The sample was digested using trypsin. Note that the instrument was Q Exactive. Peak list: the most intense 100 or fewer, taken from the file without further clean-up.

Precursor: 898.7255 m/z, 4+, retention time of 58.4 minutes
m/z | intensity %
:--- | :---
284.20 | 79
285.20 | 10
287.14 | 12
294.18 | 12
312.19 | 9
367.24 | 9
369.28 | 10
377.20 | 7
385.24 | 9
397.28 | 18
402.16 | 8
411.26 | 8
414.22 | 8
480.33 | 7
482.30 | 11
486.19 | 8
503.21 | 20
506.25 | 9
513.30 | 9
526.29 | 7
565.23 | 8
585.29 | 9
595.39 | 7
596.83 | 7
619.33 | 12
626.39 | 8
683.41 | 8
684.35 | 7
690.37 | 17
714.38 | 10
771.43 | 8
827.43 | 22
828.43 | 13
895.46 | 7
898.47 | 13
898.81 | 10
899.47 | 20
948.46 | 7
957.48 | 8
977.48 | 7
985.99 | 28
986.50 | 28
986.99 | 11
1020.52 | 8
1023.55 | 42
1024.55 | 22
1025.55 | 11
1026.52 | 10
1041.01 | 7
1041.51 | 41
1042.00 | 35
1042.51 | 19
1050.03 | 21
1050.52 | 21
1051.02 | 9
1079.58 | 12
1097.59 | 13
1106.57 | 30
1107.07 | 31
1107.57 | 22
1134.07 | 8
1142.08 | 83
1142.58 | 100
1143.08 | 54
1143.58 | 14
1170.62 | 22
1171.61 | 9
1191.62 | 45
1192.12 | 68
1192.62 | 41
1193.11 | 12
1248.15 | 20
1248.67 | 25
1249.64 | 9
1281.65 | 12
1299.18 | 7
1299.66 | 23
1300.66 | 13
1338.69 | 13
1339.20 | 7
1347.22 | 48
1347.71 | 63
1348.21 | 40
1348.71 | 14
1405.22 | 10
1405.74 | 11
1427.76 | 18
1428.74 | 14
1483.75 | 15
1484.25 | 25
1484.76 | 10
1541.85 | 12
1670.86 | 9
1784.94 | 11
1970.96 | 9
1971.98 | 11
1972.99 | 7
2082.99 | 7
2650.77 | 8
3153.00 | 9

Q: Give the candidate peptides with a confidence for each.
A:
  VAIITQGTDPTLVAIQGEDEIKEFPVHAIETEK (99%)

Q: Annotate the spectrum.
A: 284.20 is b3, 285.20 is b3+i, 287.14 is int. TQG, 294.18 is int. PTL-18, 312.19 is int. PTL, 369.28 is a4, 377.20 is y3, 385.24 is int. TLVA, 397.28 is b4, 402.16 is int. QGTD, 411.26 is int. PTLV, 414.22 is y7^2, 480.33 is b5-18, 482.30 is int. PTLVA, 506.25 is y4, 619.33 is y5, 626.39 is b6, 683.41 is b7, 690.37 is y6, 714.38 is y12^2, 827.43 is y7, 828.43 is y7+i, 948.46 is y16-18^2, 957.48 is y16^2, 977.48 is y17-17^2, 985.99 is y17^2, 986.50 is y17^2+i, 986.99 is y17^2+2i, 1023.55 is y9, 1024.55 is y9+i, 1025.55 is y9+2i, 1041.01 is y18-18^2, 1041.51 is y18-17^2, 1050.03 is y18^2, 1079.58 is b11-18, 1097.59 is b11, 1106.57 is y19^2, 1107.07 is y19^2+i, 1107.57 is y19^2+2i, 1142.08 is y20^2, 1142.58 is y20^2+i, 1143.08 is y20^2+2i, 1143.58 is y20^2+3i, 1170.62 is y10, 1191.62 is y21^2, 1192.12 is y21^2+i, 1192.62 is y21^2+2i, 1193.11 is y21^2+3i, 1248.15 is y22^2, 1281.65 is y11-18, 1299.66 is y11, 1300.66 is y11+i, 1338.69 is y24-17^2, 1339.20 is y24-17^2+i, 1347.22 is y24^2, 1347.71 is y24^2+i, 1348.21 is y24^2+2i, 1348.71 is y24^2+3i, 1427.76 is y12, 1483.75 is y27^2, 1484.25 is y27^2+i, 1484.76 is y27^2+2i, 1784.94 is y15, 1970.96 is y17, 1971.98 is y17+i, 1972.99 is y17+2i

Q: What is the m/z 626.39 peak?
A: You are looking at b6 at m/z 626.39, which corresponds to the first 6 residues (VAIITQ), charge 1+.

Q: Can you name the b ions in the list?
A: b3, b4, b6, b7 and b11.

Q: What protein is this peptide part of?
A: adenosine kinase (FUG_LOCUS245057, A0A4U9ETQ3, Gibberella zeae), residues 339 to 371.